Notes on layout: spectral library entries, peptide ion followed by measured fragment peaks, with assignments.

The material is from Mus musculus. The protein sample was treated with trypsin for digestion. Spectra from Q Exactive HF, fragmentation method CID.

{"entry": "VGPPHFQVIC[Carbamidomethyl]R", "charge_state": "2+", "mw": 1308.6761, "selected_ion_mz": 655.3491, "peaks": [[278.625,17],[447.249,14],[448.235,16,"y3"],[479.243,20,"PPHF internal"],[488.257,31,"b5"],[505.252,17],[512.258,23,"HFQV internal"],[516.302,24],[532.320,22],[561.301,14],[588.650,32],[589.273,15],[604.007,15],[606.230,26],[608.308,20],[609.302,19],[616.319,30],[617.258,15],[624.669,19],[629.845,13],[634.297,26],[636.333,18],[641.344,15],[646.836,23,"p-NH3^2+"],[650.554,14],[651.365,16],[657.303,42],[661.298,47],[661.365,41],[675.359,74,"y5"],[701.422,15],[746.336,14],[763.339,41],[763.357,13],[775.454,15],[816.421,20],[819.450,17],[822.429,86,"y6"],[826.512,18],[830.350,15],[866.460,13],[875.422,18],[891.525,17],[894.435,19],[897.477,18],[913.470,55],[935.414,16],[959.488,100,"y7"],[983.490,14],[999.524,38],[1056.540,214,"y8"],[1056.579,17],[1059.489,18],[1063.494,15],[1077.555,20],[1139.567,150],[1153.594,404,"y9"],[1210.625,207,"y10"],[1212.666,53],[1263.668,35],[1291.563,27],[1293.661,43],[1309.619,90],[1309.683,999,"p"]]}
ID confidence: 99%

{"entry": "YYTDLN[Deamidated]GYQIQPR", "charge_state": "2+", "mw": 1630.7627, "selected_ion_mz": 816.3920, "peaks": [[272.172,87,"y2"],[299.137,126,"a2"],[400.231,84,"y3"],[408.201,62],[428.186,108,"b3"],[453.207,97],[494.253,119],[499.241,124],[513.316,147,"y4"],[543.208,176,"b4"],[587.795,93],[611.273,68],[622.343,95],[623.356,73],[626.272,156],[627.284,141],[641.370,125,"y5"],[656.294,123,"b5"],[658.310,122],[670.818,65],[672.333,73],[679.821,90],[693.331,87],[709.324,118],[723.316,154],[734.849,67,"y12^2+"],[744.403,82],[748.320,78],[756.323,64],[761.892,87],[762.380,75],[777.882,123],[792.329,106],[795.870,66],[798.380,143],[804.449,116,"y6"],[818.413,69],[825.353,80],[826.409,71],[837.500,81],[839.480,65],[861.458,185,"y7"],[976.482,593,"y8"],[1014.520,62],[1050.511,99],[1204.585,65,"y10"],[1226.579,78],[1305.658,78,"y11"],[1307.666,82],[1315.602,314],[1317.641,83],[1317.878,69],[1449.710,79],[1460.717,122],[1517.665,142],[1566.782,98],[1589.769,143],[1611.704,253],[1611.809,241],[1612.765,449],[1617.804,277],[1630.718,845],[1632.887,350],[1634.773,999]]}
ID confidence: 99%

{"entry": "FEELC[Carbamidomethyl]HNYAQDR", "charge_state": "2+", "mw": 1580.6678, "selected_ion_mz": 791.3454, "peaks": [[278.122,13],[373.142,10],[373.220,25],[387.204,11],[406.163,32,"b3"],[430.210,12],[441.211,12],[453.223,16],[486.243,11],[489.247,11,"y4"],[501.319,37],[527.277,11],[568.264,16],[588.768,42,"y9^2+"],[601.832,12],[614.311,14],[631.816,13],[634.310,13,"y5-H2O"],[644.278,29,"y10-H2O^2+"],[652.318,37,"y5"],[653.291,28,"y10^2+"],[655.252,20],[661.787,14],[679.273,12,"b5"],[681.367,10],[704.826,28],[712.864,17],[734.369,13],[735.326,16],[754.392,24],[761.366,12],[764.370,15],[765.749,10],[766.347,62,"y6"],[770.428,15],[771.399,12],[773.354,21],[778.429,23],[782.883,24],[786.379,13],[788.340,12],[877.448,17],[903.401,50,"y7"],[926.468,15],[953.471,10],[981.396,10],[1063.436,42,"y8"],[1083.425,12],[1101.537,12],[1176.528,23,"y9"],[1196.576,12],[1245.601,46],[1339.586,105],[1377.664,30],[1434.603,29,"y11"],[1452.692,75],[1553.735,50],[1564.651,48],[1564.706,65],[1581.674,999,"p"],[1582.858,28],[1583.752,181]]}
ID confidence: 99%